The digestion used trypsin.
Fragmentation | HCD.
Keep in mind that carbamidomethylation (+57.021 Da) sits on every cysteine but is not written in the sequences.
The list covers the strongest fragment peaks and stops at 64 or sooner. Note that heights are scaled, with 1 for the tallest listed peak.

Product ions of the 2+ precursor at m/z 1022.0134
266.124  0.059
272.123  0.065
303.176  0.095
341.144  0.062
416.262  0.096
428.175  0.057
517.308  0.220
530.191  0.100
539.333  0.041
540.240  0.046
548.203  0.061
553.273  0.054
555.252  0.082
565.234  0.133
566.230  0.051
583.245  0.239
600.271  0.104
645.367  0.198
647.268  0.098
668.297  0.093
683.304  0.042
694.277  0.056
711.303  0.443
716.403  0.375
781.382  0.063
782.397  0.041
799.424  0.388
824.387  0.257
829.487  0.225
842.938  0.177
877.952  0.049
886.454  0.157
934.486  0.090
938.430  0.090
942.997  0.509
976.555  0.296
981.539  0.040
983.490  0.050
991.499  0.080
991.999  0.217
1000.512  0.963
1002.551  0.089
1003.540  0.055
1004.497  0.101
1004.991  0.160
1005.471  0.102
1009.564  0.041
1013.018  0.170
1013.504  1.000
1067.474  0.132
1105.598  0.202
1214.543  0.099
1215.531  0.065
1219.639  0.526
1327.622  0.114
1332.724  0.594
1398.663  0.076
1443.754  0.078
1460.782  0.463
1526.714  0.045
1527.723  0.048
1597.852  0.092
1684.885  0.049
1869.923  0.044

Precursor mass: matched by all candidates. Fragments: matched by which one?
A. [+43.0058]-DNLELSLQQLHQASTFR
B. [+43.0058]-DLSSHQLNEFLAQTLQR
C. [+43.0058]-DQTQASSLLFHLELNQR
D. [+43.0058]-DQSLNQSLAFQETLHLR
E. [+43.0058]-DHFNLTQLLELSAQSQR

B
Compare the matched b and y ions: 1 for A, 27 for B, 2 for C, 1 for D and 2 for E.

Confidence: very high, 99%
Ions assigned: 1013.50 -> parent-NH3++, 1332.72 -> y11, 1219.64 -> y10, 943.00 -> y16++, 1460.78 -> y12, 711.30 -> b6, 799.42 -> y13++, 716.40 -> y6, 976.56 -> y8, 824.39 -> b7, 583.25 -> b5, 829.49 -> y7, 517.31 -> y4, 1105.60 -> y9, 645.37 -> y5, 842.94 -> y14++, 1013.02 -> parent-H2O++, 886.45 -> y15++, 565.23 -> b5-H2O, 1067.47 -> b9, 1327.62 -> b11, 1214.54 -> b10, 416.26 -> y3, 303.18 -> y2, 1597.85 -> y13, 934.49 -> y16-NH3++, 938.43 -> b8, 555.25 -> a5, 1443.75 -> y12-NH3, 1398.66 -> b12, 272.12 -> b2, 341.14 -> b3-H2O, 266.12 -> internal HQ, 428.18 -> b4-H2O, 694.28 -> b6-NH3, 1684.89 -> y14, 1527.72 -> b13 isotope, 1526.71 -> b13, 683.30 -> a6